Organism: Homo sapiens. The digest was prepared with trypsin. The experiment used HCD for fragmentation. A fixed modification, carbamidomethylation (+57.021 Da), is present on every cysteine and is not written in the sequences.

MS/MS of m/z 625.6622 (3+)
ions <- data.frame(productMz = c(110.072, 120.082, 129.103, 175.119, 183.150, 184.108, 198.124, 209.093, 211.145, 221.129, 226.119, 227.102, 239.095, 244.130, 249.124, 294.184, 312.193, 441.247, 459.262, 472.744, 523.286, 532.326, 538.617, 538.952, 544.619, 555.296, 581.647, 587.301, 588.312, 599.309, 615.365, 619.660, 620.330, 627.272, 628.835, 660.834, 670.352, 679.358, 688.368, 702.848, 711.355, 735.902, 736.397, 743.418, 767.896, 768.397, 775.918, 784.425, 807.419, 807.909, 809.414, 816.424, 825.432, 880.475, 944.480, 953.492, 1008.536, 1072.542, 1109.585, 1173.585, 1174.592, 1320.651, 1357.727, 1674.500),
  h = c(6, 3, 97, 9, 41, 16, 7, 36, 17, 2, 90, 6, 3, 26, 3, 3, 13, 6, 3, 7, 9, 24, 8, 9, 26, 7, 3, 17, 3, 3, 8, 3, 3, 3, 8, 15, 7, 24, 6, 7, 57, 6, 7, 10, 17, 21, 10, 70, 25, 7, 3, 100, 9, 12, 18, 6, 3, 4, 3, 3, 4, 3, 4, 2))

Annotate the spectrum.
ion	m/z
y13++	816.424
b2-H2O	226.119
y13-CH4SO++	784.425
y11++	711.355
internal PI-CO	183.150
y13+++	544.619
b2	244.130
y6	807.419
y4	532.326
y5	679.358
b13-H2O++	768.397
y7	944.480
y12++	767.896
internal PI	211.145
y9++	587.301
y10++	660.834
internal PIT	312.193
y14++	880.475
y6-CH4SO	743.418
y1	175.119
y10-CH4SO++	628.835
y5-CH4SO	615.365
y13-NH3++	807.909
y11-NH3++	702.848
y7++	472.744
y9-CH4SO++	555.296
y12-CH4SO++ isotope	736.397
internal PITFTQ	688.368
Imm-H	110.072
b2-NH3	227.102
y12-CH4SO++	735.902
y8	1072.542
y9 isotope	1174.592
y8-CH4SO	1008.536
internal PIT-H2O	294.184
Imm-F	120.082
internal TF	249.124
y9	1173.585
precursor-H2O+++	619.660
y9-CH4SO	1109.585
y10	1320.651
internal PITF	459.262
internal TF-CO	221.129

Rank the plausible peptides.
DKPITFTQHQM(ox)PLFR (0.99)